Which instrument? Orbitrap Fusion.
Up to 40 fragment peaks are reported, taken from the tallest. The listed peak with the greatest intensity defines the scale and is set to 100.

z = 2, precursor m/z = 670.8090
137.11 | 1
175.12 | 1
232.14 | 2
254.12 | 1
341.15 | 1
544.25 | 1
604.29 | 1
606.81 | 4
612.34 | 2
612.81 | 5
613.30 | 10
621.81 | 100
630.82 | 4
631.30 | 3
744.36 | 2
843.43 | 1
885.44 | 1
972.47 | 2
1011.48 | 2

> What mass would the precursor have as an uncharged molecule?
Subtract 1.00728 from the m/z and multiply the result by 2: 1339.603 Da.

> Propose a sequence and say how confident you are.
NREVISWGS[+79.9663]GR, 0.90 / NREVIS[+79.9663]WGSGR, 0.10
The site of the modification is ambiguous.

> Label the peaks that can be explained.
- y1, 175.12
- y2, 232.14
- b5, 612.34
- b7, 885.44
- y5-H3PO4, 544.25
- y6-H3PO4, 631.30
- y7-H3PO4, 744.36
- y8-H3PO4, 843.43
- y9-H3PO4, 972.47
- b2-NH3, 254.12
- b9-H3PO4, 1011.48
- parent-H3PO4(2+), 621.81

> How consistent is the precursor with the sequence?
The theoretical m/z is 670.8090, which gives an error of 0.0 ppm.